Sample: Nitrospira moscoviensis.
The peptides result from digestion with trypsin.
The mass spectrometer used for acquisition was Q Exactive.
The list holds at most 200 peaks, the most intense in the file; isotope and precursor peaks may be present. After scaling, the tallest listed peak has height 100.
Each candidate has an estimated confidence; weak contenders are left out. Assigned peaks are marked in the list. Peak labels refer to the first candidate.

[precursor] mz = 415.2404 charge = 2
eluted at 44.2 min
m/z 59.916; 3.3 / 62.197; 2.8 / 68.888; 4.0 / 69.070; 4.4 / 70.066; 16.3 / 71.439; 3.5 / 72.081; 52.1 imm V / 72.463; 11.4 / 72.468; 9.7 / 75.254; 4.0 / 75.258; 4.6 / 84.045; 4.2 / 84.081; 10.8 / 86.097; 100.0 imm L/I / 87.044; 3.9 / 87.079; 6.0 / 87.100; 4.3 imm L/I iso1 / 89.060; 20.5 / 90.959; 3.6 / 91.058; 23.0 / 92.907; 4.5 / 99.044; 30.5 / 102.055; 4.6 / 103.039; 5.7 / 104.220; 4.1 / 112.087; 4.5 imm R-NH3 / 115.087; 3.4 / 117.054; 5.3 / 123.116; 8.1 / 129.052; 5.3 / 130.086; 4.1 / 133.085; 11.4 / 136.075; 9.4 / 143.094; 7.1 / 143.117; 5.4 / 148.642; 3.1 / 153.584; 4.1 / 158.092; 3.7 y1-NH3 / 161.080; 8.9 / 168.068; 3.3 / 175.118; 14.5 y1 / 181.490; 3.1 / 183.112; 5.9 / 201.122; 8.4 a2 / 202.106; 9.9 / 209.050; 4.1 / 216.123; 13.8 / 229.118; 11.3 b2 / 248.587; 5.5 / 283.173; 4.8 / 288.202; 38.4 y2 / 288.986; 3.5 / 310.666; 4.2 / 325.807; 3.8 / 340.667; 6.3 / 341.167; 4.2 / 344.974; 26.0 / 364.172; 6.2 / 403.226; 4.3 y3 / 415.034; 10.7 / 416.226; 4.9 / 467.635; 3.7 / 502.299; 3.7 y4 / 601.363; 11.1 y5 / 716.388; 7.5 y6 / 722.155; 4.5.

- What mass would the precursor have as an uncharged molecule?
  The expression (m/z − 1.00728) × 2 evaluates to 828.466 Da.

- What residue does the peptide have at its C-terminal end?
  Arginine, R.

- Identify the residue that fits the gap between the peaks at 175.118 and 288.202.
  The spacing of 113.084 matches leucine or isoleucine (L/I), whose residue mass is 113.084.

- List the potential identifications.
  IDVVDLR
Confidence in the match: confident, 99%
Could also be: none close

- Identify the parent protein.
  Polymerase beta nucleotidyltransferase domain-containing protein (NITMOv2_2741, A0A0K2GDX1), residues 72 to 78.

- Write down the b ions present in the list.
  b2.

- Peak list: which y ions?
  y1, y2, y3, y4, y5 and y6.